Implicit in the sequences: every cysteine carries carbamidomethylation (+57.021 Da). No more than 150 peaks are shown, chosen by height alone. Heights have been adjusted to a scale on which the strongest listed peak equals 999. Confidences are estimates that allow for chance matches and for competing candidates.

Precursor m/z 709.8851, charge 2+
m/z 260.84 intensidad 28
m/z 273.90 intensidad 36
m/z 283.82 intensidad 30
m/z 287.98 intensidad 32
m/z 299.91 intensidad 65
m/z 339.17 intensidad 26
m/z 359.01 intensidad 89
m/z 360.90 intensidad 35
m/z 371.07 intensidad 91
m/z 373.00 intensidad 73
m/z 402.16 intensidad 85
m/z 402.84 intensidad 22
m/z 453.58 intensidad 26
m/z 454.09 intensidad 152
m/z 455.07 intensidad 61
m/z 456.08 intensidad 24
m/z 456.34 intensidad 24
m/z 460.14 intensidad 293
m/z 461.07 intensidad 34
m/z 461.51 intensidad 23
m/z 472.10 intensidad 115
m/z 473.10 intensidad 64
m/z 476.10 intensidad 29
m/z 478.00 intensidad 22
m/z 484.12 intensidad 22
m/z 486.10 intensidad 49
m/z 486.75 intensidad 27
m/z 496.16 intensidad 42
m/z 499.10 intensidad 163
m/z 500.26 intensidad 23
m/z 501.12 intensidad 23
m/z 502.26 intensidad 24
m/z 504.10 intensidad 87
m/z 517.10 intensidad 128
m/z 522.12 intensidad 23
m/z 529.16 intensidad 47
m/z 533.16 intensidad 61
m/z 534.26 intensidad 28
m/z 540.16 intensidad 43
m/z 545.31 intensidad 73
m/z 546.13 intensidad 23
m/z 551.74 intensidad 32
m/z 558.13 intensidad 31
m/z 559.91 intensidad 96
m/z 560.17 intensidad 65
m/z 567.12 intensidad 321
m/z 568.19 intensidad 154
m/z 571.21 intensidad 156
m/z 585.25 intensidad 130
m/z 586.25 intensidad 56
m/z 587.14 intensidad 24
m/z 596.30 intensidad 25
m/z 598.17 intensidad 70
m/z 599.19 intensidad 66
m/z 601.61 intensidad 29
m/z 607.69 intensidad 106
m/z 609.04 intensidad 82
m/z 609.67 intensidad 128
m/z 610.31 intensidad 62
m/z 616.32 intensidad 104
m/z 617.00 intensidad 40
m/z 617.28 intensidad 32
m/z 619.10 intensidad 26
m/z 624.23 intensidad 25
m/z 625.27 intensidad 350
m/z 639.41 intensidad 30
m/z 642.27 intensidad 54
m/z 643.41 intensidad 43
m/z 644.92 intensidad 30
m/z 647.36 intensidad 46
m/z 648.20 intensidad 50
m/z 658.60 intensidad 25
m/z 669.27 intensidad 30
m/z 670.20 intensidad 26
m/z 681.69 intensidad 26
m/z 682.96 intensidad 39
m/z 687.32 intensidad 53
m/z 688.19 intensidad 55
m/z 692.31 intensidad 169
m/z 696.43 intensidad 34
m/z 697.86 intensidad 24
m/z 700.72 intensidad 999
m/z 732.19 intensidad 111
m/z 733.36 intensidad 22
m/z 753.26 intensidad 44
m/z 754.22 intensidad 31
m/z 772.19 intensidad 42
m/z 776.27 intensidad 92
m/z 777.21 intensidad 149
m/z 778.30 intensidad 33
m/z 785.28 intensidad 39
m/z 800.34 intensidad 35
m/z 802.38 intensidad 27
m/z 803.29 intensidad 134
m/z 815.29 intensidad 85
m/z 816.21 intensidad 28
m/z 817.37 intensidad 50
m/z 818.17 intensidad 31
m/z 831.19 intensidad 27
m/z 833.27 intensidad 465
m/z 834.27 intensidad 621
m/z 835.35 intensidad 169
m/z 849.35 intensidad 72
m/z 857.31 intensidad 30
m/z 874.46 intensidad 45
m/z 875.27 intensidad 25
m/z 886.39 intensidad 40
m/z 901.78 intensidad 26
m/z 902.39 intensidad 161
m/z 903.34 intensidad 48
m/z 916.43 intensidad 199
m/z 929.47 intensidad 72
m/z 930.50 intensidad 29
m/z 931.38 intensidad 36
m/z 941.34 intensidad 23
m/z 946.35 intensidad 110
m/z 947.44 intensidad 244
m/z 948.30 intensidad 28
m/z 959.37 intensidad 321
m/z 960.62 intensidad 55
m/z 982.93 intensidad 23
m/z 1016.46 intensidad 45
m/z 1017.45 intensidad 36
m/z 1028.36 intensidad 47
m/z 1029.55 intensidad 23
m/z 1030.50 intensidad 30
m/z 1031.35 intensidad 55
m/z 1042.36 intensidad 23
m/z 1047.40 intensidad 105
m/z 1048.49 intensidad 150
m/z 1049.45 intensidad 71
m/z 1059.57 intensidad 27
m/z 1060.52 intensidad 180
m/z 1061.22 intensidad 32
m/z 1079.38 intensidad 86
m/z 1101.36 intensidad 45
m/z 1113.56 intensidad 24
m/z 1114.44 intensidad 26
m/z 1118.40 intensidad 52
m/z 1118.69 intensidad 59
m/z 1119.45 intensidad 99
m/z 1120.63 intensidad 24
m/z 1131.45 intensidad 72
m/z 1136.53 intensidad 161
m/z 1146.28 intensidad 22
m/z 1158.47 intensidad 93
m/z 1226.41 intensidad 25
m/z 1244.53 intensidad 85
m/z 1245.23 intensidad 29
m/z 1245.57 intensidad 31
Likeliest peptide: SADVVIFAVGTPSR
Confidence in the match: 65%
Other candidates: SADVVFIAVGTPSR, probability 10%
The peaks leave doubt about the order of one residue pair.
Labelled peaks (top candidate):
273.90 b3
359.01 y3
373.00 b4
454.09 b5-H2O
455.07 b5-H2O M+1
460.14 y4
461.07 y4 M+1
472.10 b5
499.10 y5-H2O
500.26 y5-H2O M+1
517.10 y5
567.12 b6-H2O
568.19 b6-H2O M+1
585.25 b6
586.25 b6 M+1
598.17 y6-H2O
616.32 y6
669.27 y7-H2O
687.32 y7
700.72 precursor-H2O++
732.19 b7
733.36 b7 M+1
785.28 b8-H2O
803.29 b8
834.27 y8
835.35 y8 M+1
902.39 b9
903.34 b9 M+1
947.44 y9
948.30 y9 M+1
959.37 b10
1060.52 b11
1244.53 b13

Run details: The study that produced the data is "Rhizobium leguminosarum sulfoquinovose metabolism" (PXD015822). Species sampled: Rhizobium cf. leguminosarum. Conditions of this sample: material: whole cell lysate; treatment: sulfoquinovose. Cleaved with trypsin. Spectra were acquired by CID fragmentation; the instrument was LTQ Orbitrap Elite. Low-resolution MS/MS; allow 0.5 m/z on fragment masses.